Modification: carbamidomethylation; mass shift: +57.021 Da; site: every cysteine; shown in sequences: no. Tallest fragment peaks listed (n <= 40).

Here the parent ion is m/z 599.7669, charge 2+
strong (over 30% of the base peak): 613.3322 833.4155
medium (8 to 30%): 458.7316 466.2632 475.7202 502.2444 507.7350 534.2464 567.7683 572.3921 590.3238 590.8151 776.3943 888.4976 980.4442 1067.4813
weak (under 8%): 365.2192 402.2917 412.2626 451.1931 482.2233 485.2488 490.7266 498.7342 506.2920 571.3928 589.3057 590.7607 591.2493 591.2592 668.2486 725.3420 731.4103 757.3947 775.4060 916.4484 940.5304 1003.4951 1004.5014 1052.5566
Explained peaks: y3+ +FAK = 365.22, y4+ +T = 466.26, y5+ +F = 613.33, y6+ +Y = 776.39, y7+ +G = 833.42, y8+ +M[Oxidation] = 980.44, y8++ = 490.73, y9+ +S = 1067.48, y9++ = 534.25, y8-CH4SO+ = 916.45, y8-CH4SO++ = 458.73, y9-CH4SO++ = 502.24, parent-CH4SO++ = 567.77, parent-H2O++ = 590.76, parent-NH3++ = 591.25, parent-H2O++ M+1 = 591.26
Top candidate: MSM[Oxidation]GYFTFAK (prob. 99%)
Formula: C55H79N11O15S2
Theoretical neutral mass: 1197.5199 Da
Error: -0.5 ppm
Backbone bonds with an ion: 7 of 9
Measured neutral mass: 1197.519 Da
Order not fixed by the main ion series: F8-K10

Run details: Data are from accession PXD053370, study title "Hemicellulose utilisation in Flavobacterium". Sample source (organism): Flavobacterium sp. F52. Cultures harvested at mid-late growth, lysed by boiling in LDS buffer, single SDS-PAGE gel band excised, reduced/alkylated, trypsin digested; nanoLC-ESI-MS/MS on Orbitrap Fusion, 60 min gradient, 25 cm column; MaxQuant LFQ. The sample: strain: DSM2064 (UW101); material: whole cells; medium: minimal A medium with xyloglucan. The enzyme used for digestion was trypsin. Instrument for these spectra: Orbitrap Fusion.